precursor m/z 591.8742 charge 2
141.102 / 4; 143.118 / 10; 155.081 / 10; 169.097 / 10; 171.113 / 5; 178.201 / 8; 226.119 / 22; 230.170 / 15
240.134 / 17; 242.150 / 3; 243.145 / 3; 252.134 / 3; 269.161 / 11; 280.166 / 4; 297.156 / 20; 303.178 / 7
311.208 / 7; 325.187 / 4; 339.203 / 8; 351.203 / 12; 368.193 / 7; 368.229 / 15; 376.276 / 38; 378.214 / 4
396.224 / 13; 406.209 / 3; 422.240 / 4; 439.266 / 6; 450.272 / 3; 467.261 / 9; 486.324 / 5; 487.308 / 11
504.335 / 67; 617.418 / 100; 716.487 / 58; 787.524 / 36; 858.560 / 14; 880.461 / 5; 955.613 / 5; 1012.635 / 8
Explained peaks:
617.418	y_3
504.335	y_2
716.487	y_4
376.276	y_1
787.524	y_5
226.119	internal GPA
297.156	internal GPAA
240.134	internal PAA
368.229	a_5
230.170	tag ion
858.560	y_6
396.224	b_5
487.308	y_2-17
143.118	a_2
155.081	internal GP
169.097	internal PA
467.261	b_6
339.203	internal PAAV
1012.635	y_8
439.266	a_6
171.113	b_2
955.613	y_7
486.324	y_2-18
141.102	internal PA-28
325.187	b_4
378.214	b_5-18
242.150	internal IQ
Top hit: AVGPAAVIQK(+229.16) (confident)
Modified residues: a TMT 6/10/11-plex tag on K10
Intensity explained: 87%
Backbone bonds with an ion: 8 of 9
Protein match: Probable imidazolonepropionase (Amdhd1, Q9DBA8)
Residues: 52-61
Species: Mus musculus
Neutral mass: 1181.734 Da
Order not shown by the fragments: A1-V2

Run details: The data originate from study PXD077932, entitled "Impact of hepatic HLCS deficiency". The biological material was derived from Mus musculus. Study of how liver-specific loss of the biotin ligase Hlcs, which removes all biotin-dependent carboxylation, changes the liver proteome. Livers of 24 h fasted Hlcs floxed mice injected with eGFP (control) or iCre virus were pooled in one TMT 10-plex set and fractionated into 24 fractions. Sample conditions: run type: fraction series; material: liver; genotype: Hlcs floxed; time: 24 h fasted; tmt mix: eGFP-injected control and iCre-injected Hlcs liver knockout; fraction: 13. The enzyme used for digestion was trypsin. The measurements used Orbitrap Fusion Lumos as the mass spectrometer and HCD for fragmentation.